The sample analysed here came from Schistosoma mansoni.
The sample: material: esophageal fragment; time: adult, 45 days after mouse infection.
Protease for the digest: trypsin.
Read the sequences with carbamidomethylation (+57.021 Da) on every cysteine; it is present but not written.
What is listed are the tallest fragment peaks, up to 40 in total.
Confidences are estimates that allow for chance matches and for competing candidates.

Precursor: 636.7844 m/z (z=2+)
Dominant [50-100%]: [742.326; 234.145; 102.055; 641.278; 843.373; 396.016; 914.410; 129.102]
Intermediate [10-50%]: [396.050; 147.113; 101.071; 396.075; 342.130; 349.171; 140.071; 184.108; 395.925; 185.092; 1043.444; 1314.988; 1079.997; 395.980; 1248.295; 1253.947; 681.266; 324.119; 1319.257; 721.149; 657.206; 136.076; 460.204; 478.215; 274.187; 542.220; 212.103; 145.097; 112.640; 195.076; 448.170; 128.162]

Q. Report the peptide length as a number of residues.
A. The peptide has 11 residues.

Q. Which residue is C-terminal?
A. K, lysine.

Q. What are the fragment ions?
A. 147.113 y1 +K, 234.145 y2 +S, 349.171 y3 +D, 478.215 y4 +E, 641.278 y5 +Y, 742.326 y6 +T, 843.373 y7 +T, 914.410 y8 +A, 1043.444 y9 +E, 129.102 y1-H2O, 460.204 y4-H2O, 212.103 b2-H2O, 342.130 b3-NH3, 101.071 a1, 102.055 immonium E, 136.076 immonium Y

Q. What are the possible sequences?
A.
- QTEATTYEDSK (0.99)

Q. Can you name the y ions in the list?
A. y1, y2, y3, y4, y5, y6, y7, y8 and y9.

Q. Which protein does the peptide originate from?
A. DUF727 domain-containing protein (G4VJX1), residues 144 to 154.